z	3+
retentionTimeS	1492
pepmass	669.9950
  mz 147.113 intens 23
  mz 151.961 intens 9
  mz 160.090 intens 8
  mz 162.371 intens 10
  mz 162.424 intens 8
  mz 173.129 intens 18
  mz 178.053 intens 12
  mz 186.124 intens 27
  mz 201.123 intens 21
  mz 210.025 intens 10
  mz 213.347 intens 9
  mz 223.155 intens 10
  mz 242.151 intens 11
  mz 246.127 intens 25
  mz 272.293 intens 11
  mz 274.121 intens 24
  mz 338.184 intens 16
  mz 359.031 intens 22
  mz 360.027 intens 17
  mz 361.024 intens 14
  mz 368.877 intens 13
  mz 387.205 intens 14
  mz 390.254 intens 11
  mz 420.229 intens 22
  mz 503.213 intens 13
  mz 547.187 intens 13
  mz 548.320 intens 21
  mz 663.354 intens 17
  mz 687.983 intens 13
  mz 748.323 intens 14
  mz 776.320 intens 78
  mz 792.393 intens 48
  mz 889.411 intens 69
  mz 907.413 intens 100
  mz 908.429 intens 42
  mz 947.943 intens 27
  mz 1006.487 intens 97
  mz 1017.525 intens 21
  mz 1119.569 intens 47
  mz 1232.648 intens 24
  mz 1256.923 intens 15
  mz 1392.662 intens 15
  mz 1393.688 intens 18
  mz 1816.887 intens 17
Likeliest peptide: ISDDGKC(cam)IIVDEDKC(cam)LK (99%)
Calculated monoisotopic mass: 2006.9653 Da; Precursor mass error: -1.0 ppm; Residues the ladder does not order: D3-K6, C15-L16
Fragment annotation:
147.113  y1
173.129  a2
186.124  internal-GK
201.123  b2
246.127  internal-C(cam)I-CO
274.121  internal-C(cam)I
387.205  internal-C(cam)II
420.229  y3
548.320  y4
663.354  y5
748.323  a7
776.320  b7
792.393  y6
889.411  b8
907.413  y7
947.943  y16++
1006.487  y8
1119.569  y9
1232.648  y10
1392.662  y11

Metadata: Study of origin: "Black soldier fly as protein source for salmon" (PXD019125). The sample under study is from Salmo salar. The sample: material: skin mucus; time: 7 weeks of feeding. Cleaved with trypsin. MS2 spectra: HCD, acquired on Q Exactive.